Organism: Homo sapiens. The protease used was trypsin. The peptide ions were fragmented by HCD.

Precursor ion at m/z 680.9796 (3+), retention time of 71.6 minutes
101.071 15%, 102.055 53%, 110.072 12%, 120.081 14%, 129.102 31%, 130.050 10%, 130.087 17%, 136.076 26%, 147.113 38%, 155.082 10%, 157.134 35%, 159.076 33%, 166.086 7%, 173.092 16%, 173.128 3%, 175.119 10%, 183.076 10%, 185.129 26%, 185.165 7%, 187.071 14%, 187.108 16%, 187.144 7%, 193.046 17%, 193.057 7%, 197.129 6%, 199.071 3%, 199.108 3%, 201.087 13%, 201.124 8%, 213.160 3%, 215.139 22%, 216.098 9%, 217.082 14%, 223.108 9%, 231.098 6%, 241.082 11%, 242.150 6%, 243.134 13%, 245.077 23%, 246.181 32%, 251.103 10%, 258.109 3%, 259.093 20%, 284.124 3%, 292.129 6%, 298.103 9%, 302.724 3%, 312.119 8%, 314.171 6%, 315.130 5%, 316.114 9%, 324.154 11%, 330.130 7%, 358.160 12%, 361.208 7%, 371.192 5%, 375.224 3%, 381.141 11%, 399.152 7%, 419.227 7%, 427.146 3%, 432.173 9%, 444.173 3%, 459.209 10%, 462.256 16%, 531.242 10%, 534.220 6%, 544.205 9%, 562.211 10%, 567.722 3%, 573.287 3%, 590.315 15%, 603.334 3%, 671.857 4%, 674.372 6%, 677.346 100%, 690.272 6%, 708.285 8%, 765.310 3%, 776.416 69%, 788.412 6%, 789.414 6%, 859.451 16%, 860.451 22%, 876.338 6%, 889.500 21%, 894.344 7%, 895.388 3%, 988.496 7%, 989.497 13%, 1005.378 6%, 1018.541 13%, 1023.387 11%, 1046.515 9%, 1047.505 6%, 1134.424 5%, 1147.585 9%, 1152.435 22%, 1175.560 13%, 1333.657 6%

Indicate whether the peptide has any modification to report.
No, nothing to report.

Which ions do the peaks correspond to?
147.11 → y1 +K
246.18 → y2 +V
361.21 → y3 +D
462.26 → y4 +T
590.32 → y5 +Q
677.35 → y6 +S
776.42 → y7 +V
889.50 → y8 +L
1018.54 → y9 +E
1147.59 → y10 +E
1333.66 → y12 +GE
201.09 → b2 +EA
330.13 → b3 +E
708.29 → b6 +SYQ
765.31 → b7 +G
894.34 → b8 +E
1023.39 → b9 +E
1152.44 → b10 +E
129.10 → y1-H2O
130.09 → y1-NH3
573.29 → y5-NH3
183.08 → b2-H2O
312.12 → b3-H2O
399.15 → b4-H2O
562.21 → b5-H2O
690.27 → b6-H2O
876.34 → b8-H2O
1005.38 → b9-H2O
1134.42 → b10-H2O
102.06 → a1
173.09 → a2
159.08 → int(GE-CO)
185.17 → int(LV-CO)
187.07 → int(GE)
187.11 → int(VS)
199.07 → int(ES-H2O)
213.16 → int(LV)
215.14 → int(EL-CO)
216.10 → int(SQ)
217.08 → int(ES)
223.11 → int(SY-CO)
231.10 → int(EE-CO)
241.08 → int(EE-H2O)
243.13 → int(EL)
251.10 → int(SY)
259.09 → int(EE)
292.13 → int(YQ)
298.10 → int(GEE-H2O)
315.13 → int(QGE)
316.11 → int(GEE)
432.17 → int(SQTD)
444.17 → int(QGEE)
101.07 → Q immonium
136.08 → Y immonium

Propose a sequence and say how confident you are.
EAESYQGEEELVSQTDVK - 99%

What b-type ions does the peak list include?
b2, b3, b6, b7, b8, b9 and b10.

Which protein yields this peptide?
Caspase-10 (CASP10, Q92851), residues 204 to 221.

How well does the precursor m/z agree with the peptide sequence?
Error -0.1 ppm vs. calculated m/z 680.9797.